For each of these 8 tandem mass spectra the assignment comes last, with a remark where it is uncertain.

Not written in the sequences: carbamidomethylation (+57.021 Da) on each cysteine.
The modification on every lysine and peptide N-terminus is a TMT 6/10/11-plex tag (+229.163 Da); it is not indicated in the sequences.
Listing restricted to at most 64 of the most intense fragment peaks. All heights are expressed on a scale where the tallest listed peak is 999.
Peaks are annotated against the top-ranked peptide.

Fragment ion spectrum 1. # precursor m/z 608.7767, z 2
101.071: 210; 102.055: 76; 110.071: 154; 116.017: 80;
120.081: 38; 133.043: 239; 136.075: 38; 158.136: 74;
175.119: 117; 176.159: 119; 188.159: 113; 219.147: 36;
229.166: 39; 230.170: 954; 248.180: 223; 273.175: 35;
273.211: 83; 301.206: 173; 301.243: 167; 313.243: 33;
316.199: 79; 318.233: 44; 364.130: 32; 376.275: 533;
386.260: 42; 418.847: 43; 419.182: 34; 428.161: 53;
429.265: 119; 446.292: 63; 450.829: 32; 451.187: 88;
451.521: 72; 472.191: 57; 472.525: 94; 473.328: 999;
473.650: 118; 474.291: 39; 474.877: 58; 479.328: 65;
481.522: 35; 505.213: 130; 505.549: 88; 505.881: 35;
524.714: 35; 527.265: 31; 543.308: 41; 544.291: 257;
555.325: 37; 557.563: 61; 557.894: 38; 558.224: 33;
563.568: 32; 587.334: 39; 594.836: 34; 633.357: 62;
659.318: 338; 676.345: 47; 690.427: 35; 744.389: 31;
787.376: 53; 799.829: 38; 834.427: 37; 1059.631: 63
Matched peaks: nothing assigned
Leading candidate: unknown

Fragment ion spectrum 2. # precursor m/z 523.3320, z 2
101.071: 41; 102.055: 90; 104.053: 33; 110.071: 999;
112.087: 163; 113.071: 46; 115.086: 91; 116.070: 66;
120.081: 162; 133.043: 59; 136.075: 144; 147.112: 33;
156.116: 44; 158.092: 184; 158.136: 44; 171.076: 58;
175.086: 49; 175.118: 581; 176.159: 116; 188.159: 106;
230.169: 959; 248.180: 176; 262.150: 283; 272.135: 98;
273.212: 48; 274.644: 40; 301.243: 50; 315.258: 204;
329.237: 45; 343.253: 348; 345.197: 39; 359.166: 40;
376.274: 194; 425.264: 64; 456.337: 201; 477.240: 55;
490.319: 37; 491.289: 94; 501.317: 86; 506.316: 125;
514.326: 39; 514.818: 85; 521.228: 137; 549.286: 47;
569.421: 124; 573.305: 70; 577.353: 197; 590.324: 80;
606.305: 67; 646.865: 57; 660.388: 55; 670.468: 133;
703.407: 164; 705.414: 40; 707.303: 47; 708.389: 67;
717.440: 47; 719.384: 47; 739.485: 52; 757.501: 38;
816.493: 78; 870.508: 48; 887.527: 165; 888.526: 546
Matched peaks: 175.118 y1; 477.240 y4; 590.324 y5; 703.407 y6; 343.253 b1; 456.337 b2; 569.421 b3; 670.468 b4; 757.501 b5; 158.092 y1-NH3; 272.135 y2-NH3; 359.166 y3-NH3; 739.485 b5-H2O; 315.258 a1; 514.326 precursor-H2O 2+; 514.818 precursor-NH3 2+; 112.087 imm R-NH3; 230.169 cleaved tag
Leading candidate: LILTSNR
Assignment confidence: 90%
Not ruled out: none found

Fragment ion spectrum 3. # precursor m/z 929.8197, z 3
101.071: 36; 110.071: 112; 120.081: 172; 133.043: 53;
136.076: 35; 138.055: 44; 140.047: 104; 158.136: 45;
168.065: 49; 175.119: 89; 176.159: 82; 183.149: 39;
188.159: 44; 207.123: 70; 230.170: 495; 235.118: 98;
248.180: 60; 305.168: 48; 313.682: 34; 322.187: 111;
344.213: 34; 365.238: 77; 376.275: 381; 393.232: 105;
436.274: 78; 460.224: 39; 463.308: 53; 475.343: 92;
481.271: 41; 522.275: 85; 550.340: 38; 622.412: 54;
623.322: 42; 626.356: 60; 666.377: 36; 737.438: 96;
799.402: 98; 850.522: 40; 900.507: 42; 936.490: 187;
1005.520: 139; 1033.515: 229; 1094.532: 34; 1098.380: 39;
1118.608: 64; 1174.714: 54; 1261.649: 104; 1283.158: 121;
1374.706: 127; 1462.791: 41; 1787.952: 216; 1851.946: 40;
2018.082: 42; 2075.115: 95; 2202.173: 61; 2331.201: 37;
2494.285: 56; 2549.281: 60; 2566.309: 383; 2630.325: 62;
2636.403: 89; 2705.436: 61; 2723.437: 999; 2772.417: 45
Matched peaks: 376.275 y1; 463.308 y2; 550.340 y3; 936.490 y7; 1261.649 y10; 900.507 y15 2+; 2018.082 y17; 393.232 b1; 522.275 b2; 623.322 b3; 1851.946 b14; 1033.515 y8-H2O; 2202.173 y19-CH4SO; 2331.201 y20-CH4SO; 1094.532 b8-CH4SO; 1462.791 b11-CH4SO; 1787.952 b14-CH4SO; 365.238 a1; 101.071 imm Q; 136.076 imm Y; 230.170 cleaved tag
Leading candidate: YETM[+15.9949]MSGLVIRPIDNGSQSSK
Assignment confidence: 65%
Not ruled out: YETMM[+15.9949]SGLVIRPIDNGSQSSK (confidence 30%)

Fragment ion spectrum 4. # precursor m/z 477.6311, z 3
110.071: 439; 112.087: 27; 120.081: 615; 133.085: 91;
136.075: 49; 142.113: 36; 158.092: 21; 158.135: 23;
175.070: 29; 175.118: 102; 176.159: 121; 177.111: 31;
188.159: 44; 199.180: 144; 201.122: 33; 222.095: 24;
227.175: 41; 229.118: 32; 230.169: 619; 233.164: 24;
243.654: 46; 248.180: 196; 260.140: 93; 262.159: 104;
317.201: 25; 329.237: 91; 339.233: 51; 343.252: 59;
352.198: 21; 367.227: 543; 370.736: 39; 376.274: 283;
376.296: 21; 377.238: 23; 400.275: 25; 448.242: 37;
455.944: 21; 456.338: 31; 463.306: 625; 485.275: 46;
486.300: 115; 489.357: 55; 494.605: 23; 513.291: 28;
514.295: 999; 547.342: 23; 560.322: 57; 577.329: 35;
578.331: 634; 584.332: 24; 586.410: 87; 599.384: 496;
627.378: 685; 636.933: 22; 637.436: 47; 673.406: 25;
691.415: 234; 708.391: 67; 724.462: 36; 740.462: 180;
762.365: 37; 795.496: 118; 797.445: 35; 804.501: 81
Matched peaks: 376.274 y1; 463.306 y2; 578.331 y3; 691.415 y4; 804.501 y5; 367.227 b1; 514.295 b2; 627.378 b3; 740.462 b4; 370.736 b4 2+; 560.322 y3-H2O; 673.406 y4-H2O; 339.233 a1; 486.300 a2; 599.384 a3; 199.180 int(IL-CO); 201.122 int(ID-CO); 227.175 int(IL); 229.118 int(ID); 110.071 imm H; 120.081 imm F; 230.169 cleaved tag
Leading candidate: HFILIDSK
Assignment confidence: 95%
Not ruled out: none found

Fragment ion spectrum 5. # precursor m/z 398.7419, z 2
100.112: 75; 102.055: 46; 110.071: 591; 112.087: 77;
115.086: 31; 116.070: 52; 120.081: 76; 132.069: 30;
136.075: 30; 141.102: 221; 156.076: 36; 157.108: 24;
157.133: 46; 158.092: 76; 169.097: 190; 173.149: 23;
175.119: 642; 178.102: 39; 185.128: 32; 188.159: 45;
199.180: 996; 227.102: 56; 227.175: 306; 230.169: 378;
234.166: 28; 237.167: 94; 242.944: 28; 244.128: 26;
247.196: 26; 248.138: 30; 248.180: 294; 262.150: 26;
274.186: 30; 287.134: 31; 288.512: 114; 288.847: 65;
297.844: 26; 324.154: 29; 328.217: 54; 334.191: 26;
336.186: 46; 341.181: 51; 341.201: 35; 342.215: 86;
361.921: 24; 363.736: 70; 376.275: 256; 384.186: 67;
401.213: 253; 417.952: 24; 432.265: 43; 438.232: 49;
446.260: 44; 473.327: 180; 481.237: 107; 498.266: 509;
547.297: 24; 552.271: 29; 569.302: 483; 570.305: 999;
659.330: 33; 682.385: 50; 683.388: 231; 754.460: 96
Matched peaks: nothing assigned
Leading candidate: unassigned

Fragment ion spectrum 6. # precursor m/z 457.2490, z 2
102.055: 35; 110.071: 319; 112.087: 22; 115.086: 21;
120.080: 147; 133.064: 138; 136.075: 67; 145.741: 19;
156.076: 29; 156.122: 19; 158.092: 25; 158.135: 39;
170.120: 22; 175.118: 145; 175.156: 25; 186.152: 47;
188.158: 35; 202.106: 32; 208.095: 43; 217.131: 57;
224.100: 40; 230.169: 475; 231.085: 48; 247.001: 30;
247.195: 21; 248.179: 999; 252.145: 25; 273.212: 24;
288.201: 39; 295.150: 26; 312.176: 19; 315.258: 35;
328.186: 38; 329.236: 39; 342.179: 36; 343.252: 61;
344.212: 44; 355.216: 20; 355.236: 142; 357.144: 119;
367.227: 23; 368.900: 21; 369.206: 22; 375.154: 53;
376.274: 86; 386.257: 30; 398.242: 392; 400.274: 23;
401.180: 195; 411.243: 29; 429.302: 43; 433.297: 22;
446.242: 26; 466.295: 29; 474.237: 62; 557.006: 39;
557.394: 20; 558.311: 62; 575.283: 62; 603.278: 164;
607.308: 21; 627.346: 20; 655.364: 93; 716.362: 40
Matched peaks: nothing assigned
Leading candidate: unassigned

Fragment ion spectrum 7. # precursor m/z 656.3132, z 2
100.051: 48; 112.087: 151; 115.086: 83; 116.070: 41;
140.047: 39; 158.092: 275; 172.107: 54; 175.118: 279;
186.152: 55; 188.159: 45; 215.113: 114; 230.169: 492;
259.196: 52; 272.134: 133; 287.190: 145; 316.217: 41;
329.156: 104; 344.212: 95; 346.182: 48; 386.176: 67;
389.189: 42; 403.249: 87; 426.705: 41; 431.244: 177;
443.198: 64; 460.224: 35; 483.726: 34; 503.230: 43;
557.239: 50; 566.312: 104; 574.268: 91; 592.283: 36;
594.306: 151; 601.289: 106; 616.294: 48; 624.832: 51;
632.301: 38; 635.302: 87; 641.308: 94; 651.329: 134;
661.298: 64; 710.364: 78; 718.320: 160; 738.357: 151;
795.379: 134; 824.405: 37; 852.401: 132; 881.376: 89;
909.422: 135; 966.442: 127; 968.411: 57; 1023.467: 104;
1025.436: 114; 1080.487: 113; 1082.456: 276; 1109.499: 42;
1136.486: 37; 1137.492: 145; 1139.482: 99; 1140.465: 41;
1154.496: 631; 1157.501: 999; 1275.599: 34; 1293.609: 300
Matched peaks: nothing assigned
Leading candidate: unidentified

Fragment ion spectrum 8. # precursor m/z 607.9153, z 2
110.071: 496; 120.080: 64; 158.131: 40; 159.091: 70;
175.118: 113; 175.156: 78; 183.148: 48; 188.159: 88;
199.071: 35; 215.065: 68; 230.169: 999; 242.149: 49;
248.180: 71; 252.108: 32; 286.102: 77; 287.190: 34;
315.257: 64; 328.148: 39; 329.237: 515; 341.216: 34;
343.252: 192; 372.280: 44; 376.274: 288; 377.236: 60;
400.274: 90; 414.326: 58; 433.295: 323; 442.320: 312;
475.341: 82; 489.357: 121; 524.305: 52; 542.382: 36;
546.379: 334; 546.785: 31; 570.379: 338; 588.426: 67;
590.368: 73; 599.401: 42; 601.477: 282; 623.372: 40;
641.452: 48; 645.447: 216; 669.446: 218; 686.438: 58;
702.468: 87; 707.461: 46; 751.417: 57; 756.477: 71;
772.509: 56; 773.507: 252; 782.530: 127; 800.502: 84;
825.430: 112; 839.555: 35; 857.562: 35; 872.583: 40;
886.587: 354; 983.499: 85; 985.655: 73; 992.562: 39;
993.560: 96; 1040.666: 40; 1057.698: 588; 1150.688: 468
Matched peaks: 376.274 y1; 433.295 y2; 546.379 y3; 645.447 y4; 773.507 y5; 886.587 y6; 329.237 b1; 442.320 b2; 570.379 b3; 669.446 b4; 782.530 b5; 839.555 b6; 756.477 y5-NH3; 414.326 a2; 542.382 a3; 641.452 a4; 599.401 precursor-NH3 2+; 341.216 int(IQV); 230.169 cleaved tag
Leading candidate: VIQVLGK
Assignment confidence: 95%
Not ruled out: none found

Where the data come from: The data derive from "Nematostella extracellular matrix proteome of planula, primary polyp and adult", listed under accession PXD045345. The origin of the sample is Nematostella vectensis. Digested with trypsin. For these measurements the instrument was Q Exactive.